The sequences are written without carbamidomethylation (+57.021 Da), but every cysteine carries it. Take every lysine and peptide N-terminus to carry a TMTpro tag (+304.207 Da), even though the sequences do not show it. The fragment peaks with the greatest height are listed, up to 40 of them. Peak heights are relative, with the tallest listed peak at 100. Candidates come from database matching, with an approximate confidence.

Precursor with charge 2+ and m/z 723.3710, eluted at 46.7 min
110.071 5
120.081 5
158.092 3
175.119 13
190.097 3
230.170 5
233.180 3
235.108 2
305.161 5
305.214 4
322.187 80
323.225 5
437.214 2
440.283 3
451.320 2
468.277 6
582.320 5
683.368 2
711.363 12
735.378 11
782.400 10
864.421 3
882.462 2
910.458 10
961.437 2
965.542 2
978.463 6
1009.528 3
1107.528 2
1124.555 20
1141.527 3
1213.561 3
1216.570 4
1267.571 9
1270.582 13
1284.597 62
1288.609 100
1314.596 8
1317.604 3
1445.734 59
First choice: YNEAQVDFR, probability 99%
Modified residues: only the fixed ones; Chemical formula: C58[13C]7H97N15[15N]2O20; Monoisotopic mass: 1444.7271 Da; Share of listed intensity explained: 54%; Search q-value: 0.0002; Measured neutral mass: 1444.727 Da; Order not shown by the fragments: none
Fragment annotation: 120.081 imm(F); 158.092 y1-17; 175.119 y1; 305.161 y2-17; 305.214 tag ion; 322.187 y2; 437.214 y3; 440.283 a1; 468.277 b1; 582.320 b2; 683.368 a3; 711.363 b3; 735.378 y6; 782.400 b4; 864.421 y7; 882.462 a5; 910.458 b5; 961.437 y8-17; 978.463 y8; 1009.528 b6; 1107.528 b7-17; 1124.555 b7; 1445.734 prec

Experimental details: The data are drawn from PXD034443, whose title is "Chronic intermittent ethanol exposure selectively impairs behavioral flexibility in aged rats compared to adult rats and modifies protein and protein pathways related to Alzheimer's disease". Origin (species): Rattus norvegicus. Recorded for this sample: material: hippocampus; time: aged (70 weeks old at start); tmt mix: ethanol gavage and water gavage rats; fraction: 16. The peptides come from proteins digested with trypsin. Acquired on Q Exactive HF.